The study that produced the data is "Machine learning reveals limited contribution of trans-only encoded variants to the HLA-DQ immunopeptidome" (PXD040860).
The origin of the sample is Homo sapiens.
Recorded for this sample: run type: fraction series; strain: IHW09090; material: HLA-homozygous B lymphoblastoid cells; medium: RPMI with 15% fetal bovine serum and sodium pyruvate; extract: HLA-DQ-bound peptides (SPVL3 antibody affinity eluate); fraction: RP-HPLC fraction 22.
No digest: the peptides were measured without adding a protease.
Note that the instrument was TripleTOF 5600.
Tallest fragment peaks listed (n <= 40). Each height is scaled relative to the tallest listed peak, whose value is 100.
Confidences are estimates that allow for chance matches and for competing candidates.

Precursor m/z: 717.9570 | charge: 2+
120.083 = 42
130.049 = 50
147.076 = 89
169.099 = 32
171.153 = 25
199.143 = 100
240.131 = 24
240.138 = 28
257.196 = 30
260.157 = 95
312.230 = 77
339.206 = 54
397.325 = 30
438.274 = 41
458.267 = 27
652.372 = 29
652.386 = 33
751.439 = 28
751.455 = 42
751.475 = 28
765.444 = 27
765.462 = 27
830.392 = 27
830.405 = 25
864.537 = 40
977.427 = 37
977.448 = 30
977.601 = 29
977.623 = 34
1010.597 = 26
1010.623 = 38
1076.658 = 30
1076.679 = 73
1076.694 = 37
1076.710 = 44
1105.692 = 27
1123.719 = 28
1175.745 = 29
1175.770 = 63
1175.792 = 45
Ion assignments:
- 130.049: y1-17
- 147.076: y1
- 199.143: b2
- 260.157: y2
- 312.230: b3
- 977.623: b11
- 1010.597: y11
- 1076.679: b12
- 1175.745: b13
Candidate: VVIIGAGKPAAVVLQ, 99%
Modified residues: none
Formula: C67H119N17O17
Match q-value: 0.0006
From protein: Neutral alpha-glucosidase AB (GANAB, Q14697)
Location: 892-906
Species: Homo sapiens
Residues the ladder does not order: G5-A11